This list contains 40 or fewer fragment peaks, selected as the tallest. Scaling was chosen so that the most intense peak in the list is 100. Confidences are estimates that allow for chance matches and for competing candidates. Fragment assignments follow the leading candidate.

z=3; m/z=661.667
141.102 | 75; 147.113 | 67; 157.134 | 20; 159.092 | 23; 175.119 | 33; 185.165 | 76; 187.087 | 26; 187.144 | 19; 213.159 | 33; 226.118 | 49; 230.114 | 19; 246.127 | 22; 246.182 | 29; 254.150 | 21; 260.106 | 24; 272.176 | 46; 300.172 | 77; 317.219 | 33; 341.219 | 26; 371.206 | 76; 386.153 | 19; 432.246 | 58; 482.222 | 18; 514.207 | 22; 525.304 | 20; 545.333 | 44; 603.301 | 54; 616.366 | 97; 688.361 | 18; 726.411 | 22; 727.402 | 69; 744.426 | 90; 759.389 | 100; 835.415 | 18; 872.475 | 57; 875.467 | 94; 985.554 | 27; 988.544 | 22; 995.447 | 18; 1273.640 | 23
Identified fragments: y6+ (616.366), y8+ (875.467), y7+ (744.426), y6-NH3++ (300.172), a2+ (185.165), y7-NH3+ (727.402), y1+ (147.113), y4+ (432.246), y5+ (545.333), y3+ (317.219), b2+ (213.159), y2+ (246.182), b3+ (341.219), int. MQ (260.106), y9+ (988.544), y7-H2O+ (726.411), b5-H2O+ (525.304), int. QT (230.114), b6-H2O+ (688.361), b7+ (835.415), b8+ (995.447)
Putative peptide: LVQTTYEC[+57.0215]LMQAIDAVK
ID confidence: 0.99
Other contenders: none
Calculated mass: 1981.9853 Da; Cleavages seen: 12 of 16; From protein: Methionine aminopeptidase 1 (METAP1, P53582); Location: 248-264; Taxon: Homo sapiens; Measured neutral mass: 1981.979 Da

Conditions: The sample derives from Homo sapiens. Sample details: material: cell line; strain: JHOS4. The protease here was trypsin. Method used for fragmentation: HCD.